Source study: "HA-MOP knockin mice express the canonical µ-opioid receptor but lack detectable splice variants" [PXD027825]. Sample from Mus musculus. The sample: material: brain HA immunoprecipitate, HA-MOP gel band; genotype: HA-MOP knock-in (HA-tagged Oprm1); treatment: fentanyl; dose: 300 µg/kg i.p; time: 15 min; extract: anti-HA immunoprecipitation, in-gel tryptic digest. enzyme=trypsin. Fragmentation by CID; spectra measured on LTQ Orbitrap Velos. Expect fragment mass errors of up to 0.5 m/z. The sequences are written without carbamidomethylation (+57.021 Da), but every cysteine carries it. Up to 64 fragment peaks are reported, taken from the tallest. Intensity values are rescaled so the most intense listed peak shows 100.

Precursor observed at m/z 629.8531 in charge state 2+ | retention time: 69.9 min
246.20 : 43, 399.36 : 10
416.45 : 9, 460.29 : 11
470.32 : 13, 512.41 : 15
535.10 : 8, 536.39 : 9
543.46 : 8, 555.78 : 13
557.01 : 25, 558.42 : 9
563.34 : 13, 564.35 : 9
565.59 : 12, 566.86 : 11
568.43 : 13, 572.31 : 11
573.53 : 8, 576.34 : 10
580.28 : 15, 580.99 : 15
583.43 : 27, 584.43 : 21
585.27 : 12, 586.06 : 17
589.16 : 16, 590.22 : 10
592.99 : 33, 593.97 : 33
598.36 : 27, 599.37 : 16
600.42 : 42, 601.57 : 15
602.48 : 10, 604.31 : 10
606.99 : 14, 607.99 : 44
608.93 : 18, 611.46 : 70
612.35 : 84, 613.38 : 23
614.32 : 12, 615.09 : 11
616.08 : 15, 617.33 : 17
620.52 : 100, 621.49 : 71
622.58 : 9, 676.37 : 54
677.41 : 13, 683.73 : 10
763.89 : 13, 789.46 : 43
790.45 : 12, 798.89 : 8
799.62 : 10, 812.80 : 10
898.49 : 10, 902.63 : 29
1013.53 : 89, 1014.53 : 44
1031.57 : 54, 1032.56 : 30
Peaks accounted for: 246.20: y2 +AR, 460.29: y4 +VD, 676.37: y6 +SE, 789.46: y7 +L, 902.63: y8 +L, 1031.57: y9 +E, 470.32: b4, 583.43: b5 +L, 799.62: b7 +SE, 898.49: b8 +V, 1013.53: b9 +D, 572.31: y5-NH3, 677.41: y6 13C, 790.45: y7 13C, 1014.53: b9 13C, 1032.56: y9 13C
Shortlist: {"VKELLSEVDAR": 0.99}
Modified residues: none; Chemical formula: C54H95N15O19; Calculated monoisotopic mass: 1257.6929 Da; Error: -1.0 ppm; Intensity explained: 33%; Bonds covered: 7 of 10; Protein: SH2 domain-containing protein 3C (Sh2d3c, Q9QZS8); Residues: 572-582; Organism: Mus musculus